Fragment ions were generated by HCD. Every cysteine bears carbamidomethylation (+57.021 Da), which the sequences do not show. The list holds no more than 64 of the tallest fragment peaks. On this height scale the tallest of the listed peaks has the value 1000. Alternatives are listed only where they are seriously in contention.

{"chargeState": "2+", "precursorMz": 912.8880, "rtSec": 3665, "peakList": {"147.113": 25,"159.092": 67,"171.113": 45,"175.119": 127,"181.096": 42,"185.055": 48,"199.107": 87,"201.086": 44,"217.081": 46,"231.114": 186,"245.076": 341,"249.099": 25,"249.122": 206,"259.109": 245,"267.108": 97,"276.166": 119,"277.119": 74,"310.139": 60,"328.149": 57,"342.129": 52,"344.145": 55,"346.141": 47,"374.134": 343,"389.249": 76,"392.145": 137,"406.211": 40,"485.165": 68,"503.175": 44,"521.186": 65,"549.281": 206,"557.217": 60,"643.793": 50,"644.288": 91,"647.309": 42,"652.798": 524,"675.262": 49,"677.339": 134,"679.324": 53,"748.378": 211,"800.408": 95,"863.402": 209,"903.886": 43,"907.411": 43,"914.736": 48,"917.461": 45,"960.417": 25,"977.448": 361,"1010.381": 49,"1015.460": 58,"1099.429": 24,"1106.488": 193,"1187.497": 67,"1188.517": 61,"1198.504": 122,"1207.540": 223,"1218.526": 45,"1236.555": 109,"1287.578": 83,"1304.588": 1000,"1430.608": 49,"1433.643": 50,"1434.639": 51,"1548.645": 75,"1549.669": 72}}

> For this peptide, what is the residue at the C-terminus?
Arginine, R.

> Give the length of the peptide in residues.
It contains 15 residues.

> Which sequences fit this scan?
EFDEPTENDAQCLTR, almost certain

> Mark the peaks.
ion	m/z
y1	175.119
y2	276.166
y3	389.249
y4	549.281
y5	677.339
y6	748.378
y7	863.402
y8	977.448
y9	1106.488
y10	1207.540
y11	1304.588
y11^2+	652.798
y12	1433.643
y13	1548.645
b2	277.119
b3	392.145
b4	521.186
y8-17	960.417
y11-18^2+	643.793
y11-17^2+	644.288
b2-18	259.109
b3-18	374.134
b4-18	503.175
a2	249.122
p-18^2+	903.886
internal PT-28	171.113
internal PT-18	181.096
internal PT	199.107
internal DE-28	217.081
internal DE	245.076
internal EPT-18	310.139
internal EPT	328.149
internal DEP	342.129
internal PTEND	557.217
y12 M+1	1434.639

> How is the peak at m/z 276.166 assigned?
Peak m/z 276.166 -> y2: the last 2 residues (TR), charge 1+.

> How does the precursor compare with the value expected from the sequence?
The m/z should be 912.8889 in theory, so the error is -1.0 ppm.

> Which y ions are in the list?
y1, y2, y3, y4, y5, y6, y7, y8, y9, y10, y11, y12 and y13.